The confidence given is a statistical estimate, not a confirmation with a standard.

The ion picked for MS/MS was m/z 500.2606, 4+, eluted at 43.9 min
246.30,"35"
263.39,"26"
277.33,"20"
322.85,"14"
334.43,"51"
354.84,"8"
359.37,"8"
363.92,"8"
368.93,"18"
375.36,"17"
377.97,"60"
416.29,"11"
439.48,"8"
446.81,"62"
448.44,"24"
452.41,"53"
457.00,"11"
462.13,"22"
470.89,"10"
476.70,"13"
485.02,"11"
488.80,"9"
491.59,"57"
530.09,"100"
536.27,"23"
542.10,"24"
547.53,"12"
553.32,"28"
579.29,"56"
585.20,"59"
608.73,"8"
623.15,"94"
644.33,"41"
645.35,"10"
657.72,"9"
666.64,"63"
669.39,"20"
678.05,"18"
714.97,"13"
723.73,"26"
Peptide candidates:
  (tmt)-EGHNSWGK(tmt)PGDEAR - confident
PTMs: a TMT 6/10/11-plex tag on the N-terminus and a TMT 6/10/11-plex tag on K8
Calculated mass: 1997.0121 Da
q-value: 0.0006
Taxon: Paratrimastix pyriformis
Measured neutral mass: 1997.013 Da
Order taken from the database: G7-K8, P9-D11, A13-R14
Ion assignments:
mz,ion
246.30,y2
277.33,b3++
322.85,y6++
334.43,b4++
359.37,b1
375.36,y3
377.97,b5++
416.29,b2
452.41,b8+++
470.89,b6++
530.09,y8++
547.53,y13+++ or y5
553.32,b3
585.20,b12+++
623.15,y9++
644.33,y6
645.35,y6 13C
666.64,y10++
678.05,b8++
723.73,y11++

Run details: The sample was prepared from Paratrimastix pyriformis. The sample: material: cells; tmt channels: differential centrifugation subcellular fractions (LOPIT). The proteins had been digested by trypsin. The instrument was Orbitrap Fusion, and the fragmentation method was CID. The fragment scans are low resolution (about ±0.5 m/z).